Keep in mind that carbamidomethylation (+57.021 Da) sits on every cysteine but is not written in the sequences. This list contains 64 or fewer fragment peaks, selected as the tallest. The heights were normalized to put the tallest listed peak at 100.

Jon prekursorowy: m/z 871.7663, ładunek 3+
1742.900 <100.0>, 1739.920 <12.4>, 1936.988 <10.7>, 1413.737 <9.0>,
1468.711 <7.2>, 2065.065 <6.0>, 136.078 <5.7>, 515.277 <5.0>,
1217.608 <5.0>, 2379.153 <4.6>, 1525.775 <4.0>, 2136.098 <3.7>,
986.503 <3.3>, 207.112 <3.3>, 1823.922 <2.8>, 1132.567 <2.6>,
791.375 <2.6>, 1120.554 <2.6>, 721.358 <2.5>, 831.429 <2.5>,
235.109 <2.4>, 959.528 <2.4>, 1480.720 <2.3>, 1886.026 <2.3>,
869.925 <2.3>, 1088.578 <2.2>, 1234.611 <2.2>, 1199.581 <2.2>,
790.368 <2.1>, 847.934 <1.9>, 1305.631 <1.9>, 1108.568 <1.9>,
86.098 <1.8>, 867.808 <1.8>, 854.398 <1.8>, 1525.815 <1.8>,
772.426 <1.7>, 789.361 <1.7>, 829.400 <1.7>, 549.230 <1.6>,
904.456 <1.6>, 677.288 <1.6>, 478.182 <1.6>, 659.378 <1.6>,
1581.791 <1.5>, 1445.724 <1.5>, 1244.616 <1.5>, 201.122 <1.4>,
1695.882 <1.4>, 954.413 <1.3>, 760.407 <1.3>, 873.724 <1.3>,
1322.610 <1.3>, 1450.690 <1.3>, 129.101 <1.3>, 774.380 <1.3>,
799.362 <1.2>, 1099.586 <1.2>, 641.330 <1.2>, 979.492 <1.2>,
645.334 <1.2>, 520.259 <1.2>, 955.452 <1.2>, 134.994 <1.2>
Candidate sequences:
1. YADQAQLELIYANYKNAEPEAAK 99%
Mods: none
Monoisotopic mass: 2612.2758 Da
Share of listed intensity explained: 29%
Backbone bonds with an ion: 14 of 22
Observed mass: 2612.277 Da
Labelled peaks: y17 1936.988 | y13 1468.711 | y18 2065.065 | immonium Y 136.078 | y5 515.277 | y21 2379.153 | y19 2136.098 | a2 207.112 | y16 1823.922 | y20(2+) 1132.567 | y10 1120.554 | b2 235.109 | y11 1234.611 | b7 790.368 | y15(2+) 847.934 | y12 1305.631 | immonium L/I 86.098 | y8 829.400 | b5 549.230 | b6 677.288 | y14 1581.791 | y2-17 201.122 | y13-18 1450.690 | y1-18 129.101

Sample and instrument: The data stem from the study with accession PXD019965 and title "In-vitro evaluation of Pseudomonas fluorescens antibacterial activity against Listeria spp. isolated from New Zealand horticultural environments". The origin of the sample is Pseudomonas fluorescens. The sample: material: cells; medium: BHI broth; time: 24 h growth; extract: whole-cell lysate, tryptic digest. Proteins were subjected to digestion with trypsin. Data acquired on TripleTOF 6600.